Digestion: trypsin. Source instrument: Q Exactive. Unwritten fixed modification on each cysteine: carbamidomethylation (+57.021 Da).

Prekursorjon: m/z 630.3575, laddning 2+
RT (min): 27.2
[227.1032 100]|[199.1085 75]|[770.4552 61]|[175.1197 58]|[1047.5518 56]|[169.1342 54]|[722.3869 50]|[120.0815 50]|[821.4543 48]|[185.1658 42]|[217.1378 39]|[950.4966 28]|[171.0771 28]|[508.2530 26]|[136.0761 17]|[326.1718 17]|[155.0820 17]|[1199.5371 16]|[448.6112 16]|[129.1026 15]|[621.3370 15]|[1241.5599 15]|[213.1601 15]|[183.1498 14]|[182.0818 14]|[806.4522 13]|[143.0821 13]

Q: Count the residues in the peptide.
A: It has 11 residues.

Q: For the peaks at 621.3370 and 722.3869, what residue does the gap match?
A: A residue mass of 101.0477, that of threonine (T), matches the observed gap of 101.0499.

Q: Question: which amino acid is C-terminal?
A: Arginine, i.e. R.

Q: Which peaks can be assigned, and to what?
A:
227.1032	PE internal
199.1085	PE-CO internal
175.1197	y1
1047.5518	y9
722.3869	y6
120.0815	imm F
821.4543	y7
185.1658	a2
950.4966	y8
508.2530	y4
326.1718	VPE internal
621.3370	y5
213.1601	b2

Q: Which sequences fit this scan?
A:
  LVPEVTLFGER	almost certain, 99%

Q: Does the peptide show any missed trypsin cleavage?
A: Missed sites: 0.

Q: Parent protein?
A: Integrin alpha-7 (ITGA7, F7BE10), residues 392 to 402.